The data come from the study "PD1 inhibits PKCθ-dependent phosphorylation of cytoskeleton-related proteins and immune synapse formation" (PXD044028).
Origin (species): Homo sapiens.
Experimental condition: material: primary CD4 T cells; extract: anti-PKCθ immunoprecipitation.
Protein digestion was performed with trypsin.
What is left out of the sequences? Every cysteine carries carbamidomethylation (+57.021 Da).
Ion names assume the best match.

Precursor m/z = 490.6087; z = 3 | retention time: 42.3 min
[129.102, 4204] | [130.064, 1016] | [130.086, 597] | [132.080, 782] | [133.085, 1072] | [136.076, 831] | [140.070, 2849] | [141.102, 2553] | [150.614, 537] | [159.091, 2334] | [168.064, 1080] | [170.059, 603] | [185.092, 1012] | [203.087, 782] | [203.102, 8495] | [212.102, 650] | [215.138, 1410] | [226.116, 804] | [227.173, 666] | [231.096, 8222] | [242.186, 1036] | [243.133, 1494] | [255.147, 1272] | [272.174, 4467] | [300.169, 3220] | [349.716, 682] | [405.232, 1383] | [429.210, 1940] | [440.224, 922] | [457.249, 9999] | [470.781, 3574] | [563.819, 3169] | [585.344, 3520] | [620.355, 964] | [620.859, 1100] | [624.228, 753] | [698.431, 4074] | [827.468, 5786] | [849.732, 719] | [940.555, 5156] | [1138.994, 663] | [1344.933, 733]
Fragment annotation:
457.249 → y4
585.344 → y5 +K
698.431 → y6 +L
349.716 → y6++
827.468 → y7 +E
940.555 → y8 +L
470.781 → y8++
563.819 → y9++ +W
620.355 → y10++ +I
231.096 → b2 +TE
440.224 → y4-NH3
405.232 → y7-H2O++
203.102 → a2
215.138 → internal-EI-CO
226.116 → internal-PQ
242.186 → internal-LK
243.133 → internal-EI
272.174 → internal-IW-CO
300.169 → internal-IW
429.210 → internal-EIW
159.091 → imm(W)
620.859 → y10++ M+1
Leading candidate: TEIWLELKPQGR (confident, 99%)
PTMs: none; Bonds covered: 7 of 11; Source protein: Protein kinase C theta type (PRKCQ, Q04759); Taxon: Homo sapiens; Stretches of unproven order: T1-E2, P9-R12